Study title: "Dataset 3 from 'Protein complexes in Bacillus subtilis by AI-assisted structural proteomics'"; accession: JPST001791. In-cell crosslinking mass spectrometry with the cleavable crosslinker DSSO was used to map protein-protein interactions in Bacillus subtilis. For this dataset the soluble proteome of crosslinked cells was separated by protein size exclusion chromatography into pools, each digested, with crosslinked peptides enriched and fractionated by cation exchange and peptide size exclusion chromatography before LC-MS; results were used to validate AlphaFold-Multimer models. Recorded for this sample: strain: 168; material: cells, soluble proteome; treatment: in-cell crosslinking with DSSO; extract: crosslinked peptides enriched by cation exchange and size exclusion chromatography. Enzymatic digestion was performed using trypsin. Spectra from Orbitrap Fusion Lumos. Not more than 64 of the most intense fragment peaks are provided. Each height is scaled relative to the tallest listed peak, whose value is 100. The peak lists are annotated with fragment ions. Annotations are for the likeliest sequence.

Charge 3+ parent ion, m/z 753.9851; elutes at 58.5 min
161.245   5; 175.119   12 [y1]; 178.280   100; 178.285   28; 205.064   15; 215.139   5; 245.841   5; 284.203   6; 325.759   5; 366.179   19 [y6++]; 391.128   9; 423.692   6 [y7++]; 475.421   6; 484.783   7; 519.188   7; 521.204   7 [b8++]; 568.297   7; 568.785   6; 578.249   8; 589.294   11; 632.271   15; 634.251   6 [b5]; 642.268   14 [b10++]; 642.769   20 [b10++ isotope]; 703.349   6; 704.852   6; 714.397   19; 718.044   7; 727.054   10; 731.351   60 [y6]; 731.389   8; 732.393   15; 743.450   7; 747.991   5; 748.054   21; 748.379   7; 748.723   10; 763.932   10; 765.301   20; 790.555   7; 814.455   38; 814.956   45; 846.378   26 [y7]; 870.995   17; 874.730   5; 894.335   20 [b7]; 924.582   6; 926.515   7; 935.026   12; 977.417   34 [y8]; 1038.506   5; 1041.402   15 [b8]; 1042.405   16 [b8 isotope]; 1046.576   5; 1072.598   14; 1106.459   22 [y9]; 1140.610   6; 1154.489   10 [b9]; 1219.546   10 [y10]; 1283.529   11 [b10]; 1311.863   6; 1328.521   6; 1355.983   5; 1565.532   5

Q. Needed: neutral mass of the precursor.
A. Applying (m/z − 1.00728) × 3 yields 2258.933 Da.

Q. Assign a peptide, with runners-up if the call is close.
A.
  KM[Oxidation]DENMEFLEMDPEMAQR, 95%
  KMDENM[Oxidation]EFLEMDPEMAQR, 5%

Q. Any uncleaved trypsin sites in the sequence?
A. 1 missed: after K1.

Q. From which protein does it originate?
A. Vegetative protein 296 (sufC, P80866), residues 125 to 142.

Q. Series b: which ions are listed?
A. b5, b7, b8, b9 and b10.

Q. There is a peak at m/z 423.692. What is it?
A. The identity of the m/z 423.692 peak is y7++: the last 7 residues (DPEMAQR), charge 2+.